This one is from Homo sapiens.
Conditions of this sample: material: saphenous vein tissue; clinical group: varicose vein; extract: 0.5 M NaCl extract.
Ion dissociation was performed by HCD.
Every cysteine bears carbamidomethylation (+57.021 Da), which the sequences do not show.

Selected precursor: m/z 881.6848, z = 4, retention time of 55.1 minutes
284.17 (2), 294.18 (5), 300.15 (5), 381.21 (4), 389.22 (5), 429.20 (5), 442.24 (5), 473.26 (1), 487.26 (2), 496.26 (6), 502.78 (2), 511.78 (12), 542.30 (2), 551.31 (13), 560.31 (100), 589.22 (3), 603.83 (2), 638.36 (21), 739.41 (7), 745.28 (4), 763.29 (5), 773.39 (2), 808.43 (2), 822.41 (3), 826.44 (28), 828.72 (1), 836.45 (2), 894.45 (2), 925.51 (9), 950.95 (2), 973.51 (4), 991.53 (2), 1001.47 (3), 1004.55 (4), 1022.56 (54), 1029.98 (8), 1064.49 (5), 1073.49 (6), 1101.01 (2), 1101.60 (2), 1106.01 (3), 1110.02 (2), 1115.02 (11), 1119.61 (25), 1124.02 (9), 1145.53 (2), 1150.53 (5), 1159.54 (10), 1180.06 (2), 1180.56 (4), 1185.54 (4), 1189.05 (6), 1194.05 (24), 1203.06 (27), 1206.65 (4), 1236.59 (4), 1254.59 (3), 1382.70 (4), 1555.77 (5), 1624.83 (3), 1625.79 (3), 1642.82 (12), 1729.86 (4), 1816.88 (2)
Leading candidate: ADLECSSPYKPRPPQSSTGSTASPPVSTPVTGHK, 99%
Modifications: only the fixed ones | Theoretical neutral mass: 3522.7049 Da | Precursor error: +1.5 ppm | Intensity explained: 82% | From protein: Lipoma-preferred partner (LPP, Q93052) | Organism: Homo sapiens | Neutral mass: 3522.710 Da
Peaks accounted for:
* 560.31 = y(11)++
* 1022.56 = y(10)
* 826.44 = y(8)
* 1203.06 = b(23)++
* 1119.61 = y(11)
* 1194.05 = b(23)-H2O++
* 638.36 = y(6)
* 551.31 = y(11)-H2O++
* 511.78 = y(10)++
* 1115.02 = b(21)-H2O++
* 1159.54 = b(22)++
* 1124.02 = b(21)++
* 925.51 = y(9)
* 1029.98 = b(19)++
* 739.41 = y(7)
* 1073.49 = b(20)++
* 442.24 = y(4)
* 429.20 = b(4)
* 294.18 = int PPV
* 763.29 = b(7)
* 1064.49 = b(20)-H2O++
* 389.22 = int PYK
* 300.15 = b(3)
* 1150.53 = b(22)-H2O++
* 381.21 = int SPPV
* 1206.65 = y(12)
* 745.28 = b(7)-H2O
* 1004.55 = y(10)-H2O
* 1001.47 = b(18)++
* 589.22 = b(5)
* 808.43 = y(8)-H2O
* 603.83 = y(12)++
* 1101.60 = y(11)-H2O
* 950.95 = b(17)++
* 502.78 = y(10)-H2O++